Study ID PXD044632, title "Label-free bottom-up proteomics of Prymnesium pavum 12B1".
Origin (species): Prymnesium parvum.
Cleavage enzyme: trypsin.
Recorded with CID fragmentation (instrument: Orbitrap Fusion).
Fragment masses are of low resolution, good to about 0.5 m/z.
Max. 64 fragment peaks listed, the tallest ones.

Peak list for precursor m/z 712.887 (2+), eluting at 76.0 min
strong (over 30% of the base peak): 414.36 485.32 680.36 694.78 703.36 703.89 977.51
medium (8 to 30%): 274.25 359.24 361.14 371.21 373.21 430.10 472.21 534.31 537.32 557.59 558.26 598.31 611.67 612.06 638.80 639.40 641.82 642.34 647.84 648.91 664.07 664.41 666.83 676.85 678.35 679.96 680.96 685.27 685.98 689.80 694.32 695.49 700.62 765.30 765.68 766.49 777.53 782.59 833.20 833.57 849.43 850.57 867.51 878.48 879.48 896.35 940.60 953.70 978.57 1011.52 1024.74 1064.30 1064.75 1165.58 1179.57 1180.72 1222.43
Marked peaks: y4 = 414.36, y5 +A = 485.32, y6 +I = 598.31, y8 +AL = 782.59, y11 +GGG = 953.70, y12 +A = 1024.74, b5 = 472.21, b11 = 940.60, b12 +A = 1011.52, a4 = 373.21, a7 = 558.26, parent-H2O^2 = 703.89
Likeliest peptide: DGDIAGGGALIAPVAK
P(correct): 0.90
Explained intensity: 32%; Bonds covered: 6 of 15; Source protein: Hydroxyproline O-arabinosyltransferase-like domain-containing protein (AB1Y20_010552, A0AB34IQ22); Location: 677-692; Taxon: Prymnesium parvum; Order taken from the database: D1-I4, A9-L10, P13-K16